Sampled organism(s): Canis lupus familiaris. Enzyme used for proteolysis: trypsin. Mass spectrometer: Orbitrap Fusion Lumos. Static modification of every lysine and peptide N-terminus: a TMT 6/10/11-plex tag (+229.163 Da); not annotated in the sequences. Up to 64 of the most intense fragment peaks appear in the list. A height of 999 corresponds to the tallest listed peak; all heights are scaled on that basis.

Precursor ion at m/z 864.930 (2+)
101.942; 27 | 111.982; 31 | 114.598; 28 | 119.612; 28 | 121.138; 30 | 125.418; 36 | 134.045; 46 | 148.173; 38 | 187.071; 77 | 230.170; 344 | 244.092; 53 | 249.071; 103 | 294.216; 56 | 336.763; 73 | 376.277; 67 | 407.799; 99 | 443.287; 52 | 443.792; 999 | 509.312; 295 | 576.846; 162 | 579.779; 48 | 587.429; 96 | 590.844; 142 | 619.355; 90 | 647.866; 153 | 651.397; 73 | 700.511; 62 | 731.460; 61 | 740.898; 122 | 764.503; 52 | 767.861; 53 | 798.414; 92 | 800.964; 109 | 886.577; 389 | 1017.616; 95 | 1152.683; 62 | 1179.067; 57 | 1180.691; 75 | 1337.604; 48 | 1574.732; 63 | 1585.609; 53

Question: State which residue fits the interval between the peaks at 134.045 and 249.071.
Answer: It works out to 115.026, which fits aspartate (D) (residue mass 115.027).

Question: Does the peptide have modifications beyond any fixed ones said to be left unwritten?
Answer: No, there is none to report.

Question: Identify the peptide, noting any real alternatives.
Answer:
  KLADMYGGGEDD | 99%

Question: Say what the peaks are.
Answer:
* 134.045 = y1
* 230.170 = tag ion
* 244.092 = internal-GGE
* 249.071 = y2
* 587.429 = b1
* 590.844 = b6^2
* 619.355 = b7^2
* 647.866 = b8^2
* 700.511 = b2
* 740.898 = b10^2
* 798.414 = b11^2
* 886.577 = b4
* 1017.616 = b5
* 1152.683 = a6
* 1180.691 = b6

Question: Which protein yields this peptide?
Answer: Cadherin-1 (CDH1, F1PAA9), residues 874 to 885.